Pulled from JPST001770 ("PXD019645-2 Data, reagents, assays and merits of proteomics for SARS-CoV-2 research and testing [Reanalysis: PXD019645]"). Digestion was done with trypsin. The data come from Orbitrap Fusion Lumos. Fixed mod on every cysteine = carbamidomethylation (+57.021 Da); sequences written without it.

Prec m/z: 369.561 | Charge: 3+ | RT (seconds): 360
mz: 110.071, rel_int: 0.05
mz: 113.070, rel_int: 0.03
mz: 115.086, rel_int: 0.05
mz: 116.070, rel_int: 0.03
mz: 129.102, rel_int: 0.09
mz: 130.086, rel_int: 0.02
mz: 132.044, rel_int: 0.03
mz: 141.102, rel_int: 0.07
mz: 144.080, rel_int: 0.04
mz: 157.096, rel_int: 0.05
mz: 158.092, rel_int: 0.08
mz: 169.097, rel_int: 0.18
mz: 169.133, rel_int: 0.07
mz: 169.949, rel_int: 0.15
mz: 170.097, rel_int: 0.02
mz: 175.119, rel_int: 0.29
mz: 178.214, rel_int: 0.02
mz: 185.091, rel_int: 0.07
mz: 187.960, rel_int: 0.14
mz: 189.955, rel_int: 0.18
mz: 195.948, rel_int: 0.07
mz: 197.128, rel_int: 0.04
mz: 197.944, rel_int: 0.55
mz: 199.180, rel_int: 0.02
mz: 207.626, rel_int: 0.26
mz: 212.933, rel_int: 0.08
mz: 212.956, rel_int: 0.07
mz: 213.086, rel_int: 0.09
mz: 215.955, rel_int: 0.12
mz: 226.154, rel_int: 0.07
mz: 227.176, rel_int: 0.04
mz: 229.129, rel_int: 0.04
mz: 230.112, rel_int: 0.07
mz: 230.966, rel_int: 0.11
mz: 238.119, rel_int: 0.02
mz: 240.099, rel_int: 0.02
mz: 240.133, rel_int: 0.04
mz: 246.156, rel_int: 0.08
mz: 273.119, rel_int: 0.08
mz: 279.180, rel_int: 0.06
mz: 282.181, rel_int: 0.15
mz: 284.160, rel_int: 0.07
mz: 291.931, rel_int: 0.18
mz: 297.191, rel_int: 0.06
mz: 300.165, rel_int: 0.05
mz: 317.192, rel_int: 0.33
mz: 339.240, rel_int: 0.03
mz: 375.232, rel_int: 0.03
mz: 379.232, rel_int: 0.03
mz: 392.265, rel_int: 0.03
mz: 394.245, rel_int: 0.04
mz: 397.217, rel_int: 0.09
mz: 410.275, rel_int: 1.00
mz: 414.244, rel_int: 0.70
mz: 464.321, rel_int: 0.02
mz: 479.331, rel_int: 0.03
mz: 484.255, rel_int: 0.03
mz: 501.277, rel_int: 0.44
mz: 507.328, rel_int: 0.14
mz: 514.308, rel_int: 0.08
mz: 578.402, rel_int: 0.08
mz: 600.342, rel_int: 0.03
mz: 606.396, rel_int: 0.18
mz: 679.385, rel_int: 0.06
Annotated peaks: y1 175.119; y2 246.156; y3 317.192; y4 414.244; y4²⁺ 207.626; y5 501.277; y6 600.342; b2 226.154; b3 297.191; b4 410.275; b5 507.328; b6 606.396; y1-NH3 158.092; y2-NH3 229.129; y3-NH3 300.165; y4-NH3 397.217; y5-NH3 484.255; y7-H2O 679.385; b3-H2O 279.180; b4-H2O 392.265; b4-NH3²⁺ 197.128; a5 479.331; a6 578.402; int PA-CO 141.102; int SP-CO 157.096; int PA 169.097; int SP 185.091; int PAA 240.133; int PAL 282.181; int PVS 284.160; int PALP 379.232
Rank 1: KPALPVSPAAR
P(correct): 0.99
Monoisotopic mass: 1105.6608 Da
Matched intensity: 65%
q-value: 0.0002
Observed mass: 1105.661 Da